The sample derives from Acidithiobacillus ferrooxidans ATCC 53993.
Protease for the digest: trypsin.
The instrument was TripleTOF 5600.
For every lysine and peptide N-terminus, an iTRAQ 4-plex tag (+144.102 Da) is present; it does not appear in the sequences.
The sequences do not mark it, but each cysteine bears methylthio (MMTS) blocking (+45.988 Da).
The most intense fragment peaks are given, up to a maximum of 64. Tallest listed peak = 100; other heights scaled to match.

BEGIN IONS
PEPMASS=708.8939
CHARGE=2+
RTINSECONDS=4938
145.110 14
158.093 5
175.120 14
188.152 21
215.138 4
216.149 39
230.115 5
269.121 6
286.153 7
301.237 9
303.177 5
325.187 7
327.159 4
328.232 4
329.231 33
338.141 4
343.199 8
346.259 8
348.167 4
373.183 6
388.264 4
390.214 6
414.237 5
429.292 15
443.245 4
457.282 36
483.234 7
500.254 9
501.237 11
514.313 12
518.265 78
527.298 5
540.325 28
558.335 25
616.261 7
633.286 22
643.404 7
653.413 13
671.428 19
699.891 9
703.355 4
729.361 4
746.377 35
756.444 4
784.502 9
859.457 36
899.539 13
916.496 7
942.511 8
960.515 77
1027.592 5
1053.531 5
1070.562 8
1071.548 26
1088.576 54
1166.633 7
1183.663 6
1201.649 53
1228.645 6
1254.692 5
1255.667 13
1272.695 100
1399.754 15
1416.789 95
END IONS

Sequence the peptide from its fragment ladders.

Precursor neutral mass is 1415.773 Da (m/z 708.8939, charge state 2+).

The y-ion series, read from the C-terminus, with a start of 19.018 (water plus a proton):
y1 175.120: +156.102 = R
y2 303.177: +128.057 = Q
y3 390.214: +87.037 = S
y4 518.265: +128.051 = Q
y5 633.286: +115.021 = D
y6 746.377: +113.091 = L/I
y7 859.457: +113.080 = L/I
y8 960.515: +101.058 = T
y9 1088.576: +128.061 = Q
y10 1201.649: +113.073 = L/I
Remaining mass between the last y ion and MH+: 215.13 = A with the terminal +144.10

b ladder from the N-terminus, baseline proton = 1.007:
b1 216.149: +215.142 = A with the terminal +144.10
b2 329.231: +113.082 = L/I
b3 457.282: +128.051 = Q
b4 558.335: +101.053 = T
b5 671.428: +113.093 = L/I
b6 784.502: +113.074 = L/I
b7 899.539: +115.037 = D
b8 1027.592: +128.053 = Q
From the final b ion to the whole peptide (MH+ minus water): 371.18 = a gap, not read here

Matched to ALQTLIDQSQR, 1415.785 Da calc. Caveat: nothing in these steps tells L from I.

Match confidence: firm
Matched peaks:
145.110	cleaved tag
158.093	y1-NH3
175.120	y1
188.152	a1
215.138	internal-TL
216.149	b1
230.115	internal-QT
286.153	y2-NH3
301.237	a2
303.177	y2
325.187	internal-LQT-H2O
329.231	b2
343.199	internal-LQT
373.183	y3-NH3
390.214	y3
429.292	a3
457.282	b3
500.254	y4-H2O
501.237	y4-NH3
518.265	y4
540.325	b4-H2O
558.335	b4
616.261	y5-NH3
633.286	y5
653.413	b5-H2O
671.428	b5
699.891	precursor-H2O²⁺
729.361	y6-NH3
746.377	y6
784.502	b6
859.457	y7
899.539	b7
942.511	y8-H2O
960.515	y8
1027.592	b8
1070.562	y9-H2O
1071.548	y9-NH3
1088.576	y9
1183.663	y10-H2O
1201.649	y10
1416.789	precursor